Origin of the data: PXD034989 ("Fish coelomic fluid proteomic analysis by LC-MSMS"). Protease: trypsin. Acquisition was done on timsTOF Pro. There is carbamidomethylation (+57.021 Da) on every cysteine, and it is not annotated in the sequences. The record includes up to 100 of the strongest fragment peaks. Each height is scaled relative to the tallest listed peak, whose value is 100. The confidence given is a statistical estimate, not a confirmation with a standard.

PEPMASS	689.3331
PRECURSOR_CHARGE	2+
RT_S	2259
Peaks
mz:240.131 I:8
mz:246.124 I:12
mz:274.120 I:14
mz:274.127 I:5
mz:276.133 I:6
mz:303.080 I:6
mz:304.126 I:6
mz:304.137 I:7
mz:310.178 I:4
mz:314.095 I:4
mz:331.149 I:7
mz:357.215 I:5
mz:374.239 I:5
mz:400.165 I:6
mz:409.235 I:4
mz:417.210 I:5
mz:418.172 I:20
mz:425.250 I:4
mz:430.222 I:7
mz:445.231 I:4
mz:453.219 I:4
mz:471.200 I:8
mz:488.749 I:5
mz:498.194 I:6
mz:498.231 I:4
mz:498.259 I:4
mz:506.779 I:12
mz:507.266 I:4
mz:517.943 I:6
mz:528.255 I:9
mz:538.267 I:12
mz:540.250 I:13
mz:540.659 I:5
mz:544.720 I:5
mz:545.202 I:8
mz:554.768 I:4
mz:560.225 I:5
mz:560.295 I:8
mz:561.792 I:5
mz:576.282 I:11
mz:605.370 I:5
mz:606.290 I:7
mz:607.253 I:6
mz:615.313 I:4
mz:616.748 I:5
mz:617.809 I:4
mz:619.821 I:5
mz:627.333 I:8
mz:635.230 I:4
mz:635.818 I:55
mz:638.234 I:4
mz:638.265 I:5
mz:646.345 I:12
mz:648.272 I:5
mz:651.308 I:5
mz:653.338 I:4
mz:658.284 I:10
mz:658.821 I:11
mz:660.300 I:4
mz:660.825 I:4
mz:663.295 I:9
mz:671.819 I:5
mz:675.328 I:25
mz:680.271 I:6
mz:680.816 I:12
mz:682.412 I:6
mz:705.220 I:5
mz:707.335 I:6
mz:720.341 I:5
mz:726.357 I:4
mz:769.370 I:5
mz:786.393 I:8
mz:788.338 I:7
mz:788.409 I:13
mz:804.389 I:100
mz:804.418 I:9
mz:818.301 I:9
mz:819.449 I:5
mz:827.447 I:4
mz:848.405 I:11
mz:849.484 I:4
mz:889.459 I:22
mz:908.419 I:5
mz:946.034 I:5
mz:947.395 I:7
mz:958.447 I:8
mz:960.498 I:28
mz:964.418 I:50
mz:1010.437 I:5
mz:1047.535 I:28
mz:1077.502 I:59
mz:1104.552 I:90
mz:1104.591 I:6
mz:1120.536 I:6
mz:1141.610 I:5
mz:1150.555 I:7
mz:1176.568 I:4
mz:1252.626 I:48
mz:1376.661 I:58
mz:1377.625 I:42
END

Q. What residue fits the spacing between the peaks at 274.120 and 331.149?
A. For a gap of 57.029, the match is glycine (G), with residue mass 57.021.

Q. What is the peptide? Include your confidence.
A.
- CIGSATLDGENIK (99%)

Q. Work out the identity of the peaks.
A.
a(2)	246.124
b(2)	274.120
b(3)	331.149
y(3)-NH3	357.215
y(3)	374.239
b(4)-H2O	400.165
b(4)	418.172
y(8)++	445.231
b(5)-H2O	471.200
y(5)	560.295
y(6)	675.328
precursor-NH3++	680.816
y(7)	788.409
y(8)	889.459
y(9)	960.498
y(10)	1047.535
y(11)	1104.552